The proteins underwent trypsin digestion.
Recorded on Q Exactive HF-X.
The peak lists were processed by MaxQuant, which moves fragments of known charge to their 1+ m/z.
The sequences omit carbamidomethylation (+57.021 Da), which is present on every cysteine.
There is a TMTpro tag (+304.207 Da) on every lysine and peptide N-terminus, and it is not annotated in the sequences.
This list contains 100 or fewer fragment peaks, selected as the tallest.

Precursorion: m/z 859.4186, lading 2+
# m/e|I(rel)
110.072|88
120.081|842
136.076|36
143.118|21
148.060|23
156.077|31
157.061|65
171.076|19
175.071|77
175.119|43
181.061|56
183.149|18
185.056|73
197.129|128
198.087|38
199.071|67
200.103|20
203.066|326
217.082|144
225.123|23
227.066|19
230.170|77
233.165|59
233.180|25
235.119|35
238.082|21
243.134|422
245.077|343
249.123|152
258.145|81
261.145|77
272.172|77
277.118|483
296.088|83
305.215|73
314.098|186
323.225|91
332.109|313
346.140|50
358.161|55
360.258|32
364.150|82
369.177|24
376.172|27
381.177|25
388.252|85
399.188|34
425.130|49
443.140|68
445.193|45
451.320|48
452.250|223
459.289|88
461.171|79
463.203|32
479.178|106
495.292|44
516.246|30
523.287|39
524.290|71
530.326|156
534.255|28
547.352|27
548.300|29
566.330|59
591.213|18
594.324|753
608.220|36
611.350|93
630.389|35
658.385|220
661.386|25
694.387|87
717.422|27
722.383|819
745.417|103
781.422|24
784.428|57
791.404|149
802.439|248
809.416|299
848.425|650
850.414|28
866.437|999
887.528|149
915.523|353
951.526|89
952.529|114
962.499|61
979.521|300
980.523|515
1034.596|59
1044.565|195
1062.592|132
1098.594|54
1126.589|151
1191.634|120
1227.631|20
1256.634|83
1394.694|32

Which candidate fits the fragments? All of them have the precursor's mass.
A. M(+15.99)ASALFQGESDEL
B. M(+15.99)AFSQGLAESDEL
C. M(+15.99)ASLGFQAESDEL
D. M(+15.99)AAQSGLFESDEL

The answer is D, M(+15.99)AAQSGLFESDEL. Series b and y, matched ions: 6 for A, 6 for B, 6 for C and 11 for D.

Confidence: confident, 99%
Annotation:
| m/z | ion |
|---|---|
| 866.437 | b6 |
| 120.081 | F immonium |
| 722.383 | b4 |
| 594.324 | b3 |
| 848.425 | b6-H2O |
| 277.118 | internal FE |
| 243.134 | y2-H2O |
| 915.523 | b7-CH4SO |
| 245.077 | internal DE |
| 203.066 | internal SD |
| 332.109 | internal ESD |
| 979.521 | b7 |
| 809.416 | b5 |
| 802.439 | b6-CH4SO |
| 452.250 | b1 |
| 658.385 | b4-CH4SO |
| 314.098 | internal ESD-H2O |
| 530.326 | b3-CH4SO |
| 249.123 | internal FE-CO |
| 1126.589 | b8 |
| 791.404 | b5-H2O |
| 217.082 | internal ES |
| 1062.592 | b8-CH4SO |
| 1191.634 | b9-CH4SO |
| 479.178 | internal FESD |
| 745.417 | b5-CH4SO |
| 951.526 | a7 |
| 459.289 | b2-CH4SO |
| 694.387 | a4 |
| 364.150 | internal FES |
| 258.145 | internal SGL |
| 175.071 | internal SD-CO |
| 261.145 | y2 |
| 185.056 | internal SD-H2O |
| 305.215 | tag ion |
| 199.071 | internal ES-H2O |
| 962.499 | b7-NH3 |
| 566.330 | a3 |
| 358.161 | y3-H2O |
| 1098.594 | a8 |
| 346.140 | internal FES-H2O |
| 445.193 | y4-H2O |
| 495.292 | a2 |
| 523.287 | b2 |
| 463.203 | y4 |
| 850.414 | precursor-H2O(2+) |
| 376.172 | y3 |
| 781.422 | a5 |
| 200.103 | internal AQ |
| 227.066 | internal DE-H2O |